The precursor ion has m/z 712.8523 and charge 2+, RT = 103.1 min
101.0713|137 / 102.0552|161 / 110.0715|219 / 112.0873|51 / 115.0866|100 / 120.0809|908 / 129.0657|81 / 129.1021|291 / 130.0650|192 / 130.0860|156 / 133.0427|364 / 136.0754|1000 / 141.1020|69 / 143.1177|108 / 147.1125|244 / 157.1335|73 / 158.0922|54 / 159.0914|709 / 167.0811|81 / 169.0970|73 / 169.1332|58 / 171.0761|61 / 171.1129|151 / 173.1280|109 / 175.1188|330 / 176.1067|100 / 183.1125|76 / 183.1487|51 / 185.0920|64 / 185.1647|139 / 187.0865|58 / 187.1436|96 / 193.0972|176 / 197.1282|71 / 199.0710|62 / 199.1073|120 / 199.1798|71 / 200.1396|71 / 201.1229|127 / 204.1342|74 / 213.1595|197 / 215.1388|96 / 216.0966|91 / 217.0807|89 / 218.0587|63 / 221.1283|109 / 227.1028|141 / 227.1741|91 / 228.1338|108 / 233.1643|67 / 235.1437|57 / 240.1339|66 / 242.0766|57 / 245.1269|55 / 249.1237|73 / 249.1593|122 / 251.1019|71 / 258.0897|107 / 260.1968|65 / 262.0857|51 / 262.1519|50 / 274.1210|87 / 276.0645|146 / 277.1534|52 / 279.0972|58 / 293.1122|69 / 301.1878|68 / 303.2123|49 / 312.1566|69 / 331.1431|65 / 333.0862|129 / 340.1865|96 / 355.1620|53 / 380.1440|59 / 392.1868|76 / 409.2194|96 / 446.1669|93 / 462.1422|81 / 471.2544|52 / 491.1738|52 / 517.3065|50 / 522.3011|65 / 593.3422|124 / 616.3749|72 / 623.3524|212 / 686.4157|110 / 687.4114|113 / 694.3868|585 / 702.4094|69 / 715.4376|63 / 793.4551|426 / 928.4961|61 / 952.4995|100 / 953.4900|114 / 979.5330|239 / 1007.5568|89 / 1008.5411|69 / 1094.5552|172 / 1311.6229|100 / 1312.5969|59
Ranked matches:
- LGC(+57.02)DWVATIFSR (0.99)
Modifications: carbamidomethylation on C3
Bond coverage: 11 of 11
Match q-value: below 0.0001
Taxon: Homo sapiens
Ions assigned:
112.0873 → Imm-R-NH3
120.0809 → Imm-F
133.0427 → Imm-C(cam)
143.1177 → a2
158.0922 → y1-NH3
159.0914 → Imm-W
171.1129 → b2
175.1188 → y1
245.1269 → y2-NH3
262.1519 → y2
331.1431 → b3
333.0862 → internal GC(+57.02)D
392.1868 → y3-NH3
409.2194 → y3
446.1669 → b4
462.1422 → internal C(+57.02)DW
522.3011 → y4
623.3524 → y5
694.3868 → y6
793.4551 → y7
979.5330 → y8
1094.5552 → y9
1311.6229 → y11

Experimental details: Organism of origin: Homo sapiens. Digested with trypsin. MS instrument: Q Exactive | fragmentation: HCD.